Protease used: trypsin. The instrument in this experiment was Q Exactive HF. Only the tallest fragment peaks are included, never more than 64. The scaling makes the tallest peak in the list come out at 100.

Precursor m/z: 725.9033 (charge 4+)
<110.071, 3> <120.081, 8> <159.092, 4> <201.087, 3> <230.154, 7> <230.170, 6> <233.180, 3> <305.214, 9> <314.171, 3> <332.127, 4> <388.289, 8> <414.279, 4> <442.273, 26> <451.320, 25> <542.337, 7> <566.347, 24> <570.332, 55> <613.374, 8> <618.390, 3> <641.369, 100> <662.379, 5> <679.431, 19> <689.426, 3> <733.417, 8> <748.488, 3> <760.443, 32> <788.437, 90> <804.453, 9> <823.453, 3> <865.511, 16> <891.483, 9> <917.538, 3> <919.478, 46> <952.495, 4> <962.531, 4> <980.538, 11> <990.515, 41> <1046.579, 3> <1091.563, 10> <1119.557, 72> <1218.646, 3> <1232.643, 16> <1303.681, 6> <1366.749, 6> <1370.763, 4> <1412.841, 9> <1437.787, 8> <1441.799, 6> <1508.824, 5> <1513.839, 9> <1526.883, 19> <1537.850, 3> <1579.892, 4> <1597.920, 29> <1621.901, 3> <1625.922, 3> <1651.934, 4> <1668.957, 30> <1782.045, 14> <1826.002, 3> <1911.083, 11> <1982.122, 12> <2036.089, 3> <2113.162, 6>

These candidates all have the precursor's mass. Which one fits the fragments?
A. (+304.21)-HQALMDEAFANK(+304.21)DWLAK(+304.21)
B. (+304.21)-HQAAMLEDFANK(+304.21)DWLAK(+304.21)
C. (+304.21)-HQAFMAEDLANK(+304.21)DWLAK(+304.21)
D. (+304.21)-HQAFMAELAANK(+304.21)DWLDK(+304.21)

Pick D, (+304.21)-HQAFMAELAANK(+304.21)DWLDK(+304.21).

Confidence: 99%
Labelled peaks: {"641.369": "b3+", "788.437": "b4+", "1119.557": "b7+", "570.332": "b2+", "919.478": "b5+", "990.515": "b6+", "760.443": "a4+", "1668.957": "y9+", "1597.920": "y8+", "442.273": "b1+", "451.320": "y1+", "566.347": "y2+", "679.431": "y3+", "1526.883": "y7+", "1232.643": "b8+", "865.511": "y4+", "1782.045": "y10+", "1982.122": "y12+", "980.538": "y5+", "1911.083": "y11+", "1091.563": "a7+", "891.483": "a5+", "305.214": "whole tag", "1412.841": "y6+", "120.081": "F immonium", "733.417": "internal-ANK(+304.21)D", "613.374": "a3+", "542.337": "a2+", "1303.681": "b9+", "2113.162": "y13+", "662.379": "internal-NK(+304.21)D", "159.092": "W immonium", "414.279": "a1+", "962.531": "y5-H2O+", "1651.934": "y9-NH3+", "332.127": "internal-MAE", "689.426": "internal-AANK(+304.21)", "110.071": "H immonium", "201.087": "internal-AE", "618.390": "internal-ANK(+304.21)", "2036.089": "b13+", "314.171": "internal-AEL"}